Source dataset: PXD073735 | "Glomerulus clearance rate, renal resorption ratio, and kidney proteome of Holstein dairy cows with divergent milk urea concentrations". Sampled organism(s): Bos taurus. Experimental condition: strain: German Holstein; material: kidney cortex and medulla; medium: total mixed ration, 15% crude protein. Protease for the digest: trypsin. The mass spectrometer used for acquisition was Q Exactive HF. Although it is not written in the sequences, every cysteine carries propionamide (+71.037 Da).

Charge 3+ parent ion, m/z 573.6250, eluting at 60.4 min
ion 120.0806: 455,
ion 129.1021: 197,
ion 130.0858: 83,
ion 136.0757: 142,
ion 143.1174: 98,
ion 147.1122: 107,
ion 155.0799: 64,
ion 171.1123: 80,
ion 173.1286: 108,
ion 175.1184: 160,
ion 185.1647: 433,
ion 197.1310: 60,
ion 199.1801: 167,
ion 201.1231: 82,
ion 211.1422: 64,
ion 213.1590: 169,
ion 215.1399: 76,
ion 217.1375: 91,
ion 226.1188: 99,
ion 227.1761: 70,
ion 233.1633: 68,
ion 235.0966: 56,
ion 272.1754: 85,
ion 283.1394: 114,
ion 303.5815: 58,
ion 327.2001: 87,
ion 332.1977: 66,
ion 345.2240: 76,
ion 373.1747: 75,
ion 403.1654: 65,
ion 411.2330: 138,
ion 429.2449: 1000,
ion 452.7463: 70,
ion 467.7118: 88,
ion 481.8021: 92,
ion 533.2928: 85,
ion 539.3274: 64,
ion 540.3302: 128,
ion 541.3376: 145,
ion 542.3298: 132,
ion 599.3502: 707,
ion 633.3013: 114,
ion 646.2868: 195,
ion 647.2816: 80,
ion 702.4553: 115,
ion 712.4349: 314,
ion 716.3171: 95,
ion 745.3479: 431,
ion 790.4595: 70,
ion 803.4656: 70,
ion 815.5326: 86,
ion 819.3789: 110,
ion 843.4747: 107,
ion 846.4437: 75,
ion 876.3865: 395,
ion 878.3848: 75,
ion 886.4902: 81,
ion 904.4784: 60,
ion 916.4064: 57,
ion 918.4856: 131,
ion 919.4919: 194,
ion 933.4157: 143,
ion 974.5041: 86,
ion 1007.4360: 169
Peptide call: KDCEVVMMIGLPGAGK, secure, 99%
Mods: only the fixed ones; Bond coverage: 9 of 15; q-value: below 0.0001; Protein: Heterogeneous nuclear ribonucleoprotein U (HNRNPU, A2VDN7); Position in protein: 495-510; Observed mass: 1717.853 Da; Order taken from the database: K1-V5, G13-G15
Annotation:
ion 120.0806: 455 unassigned,
ion 129.1021: 197 y1-H2O,
ion 130.0858: 83 y1-NH3,
ion 136.0757: 142 unassigned,
ion 143.1174: 98 int. IG-CO,
ion 147.1122: 107 y1,
ion 155.0799: 64 int. PG,
ion 171.1123: 80 int. IG,
ion 173.1286: 108 unassigned,
ion 175.1184: 160 unassigned,
ion 185.1647: 433 unassigned,
ion 197.1310: 60 unassigned,
ion 199.1801: 167 unassigned,
ion 201.1231: 82 unassigned,
ion 211.1422: 64 int. LP,
ion 213.1590: 169 unassigned,
ion 215.1399: 76 unassigned,
ion 217.1375: 91 unassigned,
ion 226.1188: 99 b2-H2O,
ion 227.1761: 70 unassigned,
ion 233.1633: 68 unassigned,
ion 235.0966: 56 unassigned,
ion 272.1754: 85 unassigned,
ion 283.1394: 114 int. PGAG,
ion 303.5815: 58 unassigned,
ion 327.2001: 87 unassigned,
ion 332.1977: 66 y4,
ion 345.2240: 76 unassigned,
ion 373.1747: 75 b6(2+),
ion 403.1654: 65 int. CEV,
ion 411.2330: 138 unassigned,
ion 429.2449: 1000 y5,
ion 452.7463: 70 unassigned,
ion 467.7118: 88 unassigned,
ion 481.8021: 92 unassigned,
ion 533.2928: 85 unassigned,
ion 539.3274: 64 unassigned,
ion 540.3302: 128 unassigned,
ion 541.3376: 145 unassigned,
ion 542.3298: 132 y6,
ion 599.3502: 707 y7,
ion 633.3013: 114 unassigned,
ion 646.2868: 195 b5,
ion 647.2816: 80 unassigned,
ion 702.4553: 115 unassigned,
ion 712.4349: 314 y8,
ion 716.3171: 95 unassigned,
ion 745.3479: 431 b6,
ion 790.4595: 70 unassigned,
ion 803.4656: 70 unassigned,
ion 815.5326: 86 unassigned,
ion 819.3789: 110 unassigned,
ion 843.4747: 107 y9,
ion 846.4437: 75 unassigned,
ion 876.3865: 395 b7,
ion 878.3848: 75 unassigned,
ion 886.4902: 81 unassigned,
ion 904.4784: 60 unassigned,
ion 916.4064: 57 unassigned,
ion 918.4856: 131 unassigned,
ion 919.4919: 194 unassigned,
ion 933.4157: 143 unassigned,
ion 974.5041: 86 y10,
ion 1007.4360: 169 b8